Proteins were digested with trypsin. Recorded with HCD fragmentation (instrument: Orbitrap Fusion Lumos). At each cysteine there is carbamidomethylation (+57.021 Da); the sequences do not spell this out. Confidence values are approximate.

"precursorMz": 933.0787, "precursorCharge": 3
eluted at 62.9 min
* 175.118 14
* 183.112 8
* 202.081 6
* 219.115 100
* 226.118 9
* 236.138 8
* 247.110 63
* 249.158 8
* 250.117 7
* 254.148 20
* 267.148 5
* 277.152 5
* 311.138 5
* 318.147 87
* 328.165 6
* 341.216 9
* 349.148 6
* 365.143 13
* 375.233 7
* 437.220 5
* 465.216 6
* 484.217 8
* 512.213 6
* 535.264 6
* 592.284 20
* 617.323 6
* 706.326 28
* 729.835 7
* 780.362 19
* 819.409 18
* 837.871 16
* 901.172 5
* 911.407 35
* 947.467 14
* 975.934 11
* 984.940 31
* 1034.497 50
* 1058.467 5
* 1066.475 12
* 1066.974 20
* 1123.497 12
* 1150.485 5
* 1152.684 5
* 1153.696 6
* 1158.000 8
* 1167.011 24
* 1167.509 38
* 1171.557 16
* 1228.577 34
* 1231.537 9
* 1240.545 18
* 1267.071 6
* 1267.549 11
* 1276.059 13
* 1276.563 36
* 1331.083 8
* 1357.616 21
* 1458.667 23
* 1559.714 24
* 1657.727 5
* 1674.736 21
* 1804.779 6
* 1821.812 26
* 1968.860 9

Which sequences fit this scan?
M(+15.99)VAFSNYFFDTTQ(+0.98)GHSQINGCTVR [very high]

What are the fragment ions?
175.118  y1
183.112  b2-CH4SO
202.081  int. SN
219.115  a2
247.110  b2
254.148  b3-CH4SO
311.138  int. YF
318.147  b3
349.148  int. FSN
365.143  int. SNY
375.233  y3
437.220  a4
465.216  b4
512.213  int. FSNY
535.264  y4
592.284  y5
706.326  y6
729.835  y13(2+)
780.362  y14(2+)
819.409  y7
837.871  y15(2+)
911.407  y16(2+)
947.467  y8
975.934  y17-H2O(2+)
984.940  y17(2+)
1034.497  y9
1066.475  y18(2+)
1066.974  y18(2+) isotope
1158.000  y20-H2O(2+)
1167.011  y20(2+)
1167.509  y20(2+) isotope
1171.557  y10
1228.577  y11
1231.537  y21-H2O(2+)
1240.545  y21(2+)
1267.549  y22-NH3(2+)
1276.059  y22(2+)
1276.563  y22(2+) isotope
1357.616  y12
1458.667  y13
1559.714  y14
1657.727  y15-NH3
1674.736  y15
1804.779  y16-NH3
1821.812  y16
1968.860  y17

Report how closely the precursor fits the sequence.
Calc. m/z 933.0830, error -4.6 ppm.

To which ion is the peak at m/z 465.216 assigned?
m/z 465.216: b4, the first 4 residues (MVAF), charge 1+.

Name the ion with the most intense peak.
Identity of m/z 219.115: a2 - the first 2 residues (MV), charge 1+, minus CO.